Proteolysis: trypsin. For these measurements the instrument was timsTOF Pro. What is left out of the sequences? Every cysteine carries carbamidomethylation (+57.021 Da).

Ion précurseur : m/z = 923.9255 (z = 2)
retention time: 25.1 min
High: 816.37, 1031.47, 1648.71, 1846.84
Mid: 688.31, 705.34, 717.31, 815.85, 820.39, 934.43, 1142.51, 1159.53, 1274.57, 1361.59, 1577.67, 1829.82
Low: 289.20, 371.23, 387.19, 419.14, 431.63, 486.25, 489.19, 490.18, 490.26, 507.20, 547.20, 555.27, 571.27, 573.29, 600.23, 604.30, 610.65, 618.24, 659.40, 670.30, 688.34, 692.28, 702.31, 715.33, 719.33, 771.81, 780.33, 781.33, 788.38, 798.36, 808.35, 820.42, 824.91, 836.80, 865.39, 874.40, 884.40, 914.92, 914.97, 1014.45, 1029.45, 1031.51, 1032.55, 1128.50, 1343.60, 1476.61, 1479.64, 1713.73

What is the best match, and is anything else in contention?
VVATDSDQPNTDNSDIR
Match confidence: very high

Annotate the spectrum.
371.23 [b4], 387.19 [internal VATD], 419.14 [internal TDSD], 486.25 [b5], 490.26 [y4], 555.27 [b6-H2O], 571.27 [y10-H2O 2+], 573.29 [b6], 604.30 [y5], 670.30 [b7-H2O], 688.31 [b7], 702.31 [y6-NH3], 719.33 [y6], 780.33 [y14-H2O 2+], 788.38 [a8], 798.36 [b8-H2O], 815.85 [y15-H2O 2+], 816.37 [b8], 820.39 [y7], 865.39 [y16-H2O 2+], 874.40 [y16 2+], 914.92 [p-H2O 2+], 934.43 [y8], 1014.45 [y9-NH3], 1031.47 [y9], 1128.50 [b11], 1142.51 [y10-NH3], 1159.53 [y10], 1274.57 [y11], 1343.60 [y12-H2O], 1361.59 [y12], 1476.61 [y13], 1577.67 [y14], 1648.71 [y15], 1846.84 [p]